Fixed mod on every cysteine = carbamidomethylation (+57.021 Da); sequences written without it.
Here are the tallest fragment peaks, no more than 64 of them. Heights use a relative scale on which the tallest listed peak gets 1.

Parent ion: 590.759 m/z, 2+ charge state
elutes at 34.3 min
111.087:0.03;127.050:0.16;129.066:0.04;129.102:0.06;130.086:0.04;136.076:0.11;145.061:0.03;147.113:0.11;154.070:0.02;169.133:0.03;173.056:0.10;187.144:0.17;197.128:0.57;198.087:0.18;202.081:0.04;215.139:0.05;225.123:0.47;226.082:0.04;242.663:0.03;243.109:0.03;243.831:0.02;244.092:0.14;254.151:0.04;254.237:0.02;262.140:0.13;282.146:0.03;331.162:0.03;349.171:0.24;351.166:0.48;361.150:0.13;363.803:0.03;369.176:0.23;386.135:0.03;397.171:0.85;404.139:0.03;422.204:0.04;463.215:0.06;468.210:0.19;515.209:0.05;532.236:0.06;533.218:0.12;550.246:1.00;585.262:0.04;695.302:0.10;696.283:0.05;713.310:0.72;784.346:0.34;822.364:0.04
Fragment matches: {"147.113": "y1 +K", "262.140": "y2 +D", "349.171": "y3 +S", "463.215": "y4 +N", "550.246": "y5 +S", "713.310": "y6 +Y", "784.346": "y7 +A", "225.123": "b2 +[Gln->pyro-Glu]-QI", "282.146": "b3 +G", "397.171": "b4 +D", "468.210": "b5 +A", "129.102": "y1-H2O", "130.086": "y1-NH3", "331.162": "y3-H2O", "532.236": "y5-H2O", "533.218": "y5-NH3", "695.302": "y6-H2O", "696.283": "y6-NH3", "197.128": "a2", "254.151": "a3", "369.176": "a4", "145.061": "int. GD-CO", "173.056": "int. GD", "202.081": "int. SN", "244.092": "int. GDA", "404.139": "int. SNSD", "136.076": "immonium Y"}
Call: [Gln->pyro-Glu]-QIGDAYSNSDK (confidence 0.99)
Mods: cyclisation to pyroglutamate on the N-terminus
Share of listed intensity explained: 78%
Backbone bonds with an ion: 9 of 10
Source protein: Fin bud initiation factor homolog (FIBIN, Q8TAL6)
Location: 125-135
Measured neutral mass: 1179.503 Da
Stretches of unproven order: Q1-I2

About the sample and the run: The sample material stems from Homo sapiens. The technique used to fragment the peptides was HCD.